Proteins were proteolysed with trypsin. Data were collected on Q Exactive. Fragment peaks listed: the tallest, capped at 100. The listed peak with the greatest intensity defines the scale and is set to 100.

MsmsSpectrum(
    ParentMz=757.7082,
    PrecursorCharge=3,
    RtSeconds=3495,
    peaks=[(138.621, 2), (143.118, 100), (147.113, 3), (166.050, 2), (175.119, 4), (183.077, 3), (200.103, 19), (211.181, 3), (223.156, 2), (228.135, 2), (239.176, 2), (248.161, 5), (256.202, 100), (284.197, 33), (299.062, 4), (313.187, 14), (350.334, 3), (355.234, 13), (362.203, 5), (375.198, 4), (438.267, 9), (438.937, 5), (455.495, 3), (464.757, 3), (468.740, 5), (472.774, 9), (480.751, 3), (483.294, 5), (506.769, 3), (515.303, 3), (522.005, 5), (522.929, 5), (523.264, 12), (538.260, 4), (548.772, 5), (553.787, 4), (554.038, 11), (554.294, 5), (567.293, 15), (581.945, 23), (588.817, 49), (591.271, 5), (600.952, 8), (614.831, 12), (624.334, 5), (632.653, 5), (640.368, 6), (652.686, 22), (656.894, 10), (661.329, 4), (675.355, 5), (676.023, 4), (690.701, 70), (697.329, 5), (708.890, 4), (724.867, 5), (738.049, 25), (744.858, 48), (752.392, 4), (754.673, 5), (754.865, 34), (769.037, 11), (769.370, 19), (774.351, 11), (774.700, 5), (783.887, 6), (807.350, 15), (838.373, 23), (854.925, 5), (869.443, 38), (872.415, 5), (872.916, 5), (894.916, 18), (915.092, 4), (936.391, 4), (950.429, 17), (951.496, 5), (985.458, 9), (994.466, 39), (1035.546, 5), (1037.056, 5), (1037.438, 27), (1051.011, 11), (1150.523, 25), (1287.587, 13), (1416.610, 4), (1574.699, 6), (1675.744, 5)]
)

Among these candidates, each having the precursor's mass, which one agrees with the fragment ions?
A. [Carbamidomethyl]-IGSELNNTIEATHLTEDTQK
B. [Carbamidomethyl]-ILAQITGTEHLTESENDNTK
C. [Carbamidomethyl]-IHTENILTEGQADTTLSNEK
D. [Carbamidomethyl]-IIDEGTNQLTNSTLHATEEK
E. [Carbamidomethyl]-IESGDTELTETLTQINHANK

Answer: B
A count of matched b and y ions gives 3 for A, 18 for B, 4 for C, 5 for D and 2 for E.

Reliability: fairly confident
Peak labels:
- a2, 256.202
- a1, 143.118
- y18²⁺, 994.466
- b2, 284.197
- y9, 1037.438
- y10, 1150.523
- y15²⁺, 838.373
- internal AQ, 200.103
- y16²⁺, 894.916
- y17-NH3²⁺, 950.429
- y7, 807.350
- internal LAQ, 313.187
- y11, 1287.587
- b3, 355.234
- y19²⁺, 1051.011
- y18-H2O²⁺, 985.458
- y14, 1574.699
- y5, 591.271
- y15, 1675.744
- y3, 362.203
- y2, 248.161
- b4, 483.294
- y8, 936.391
- y1, 147.113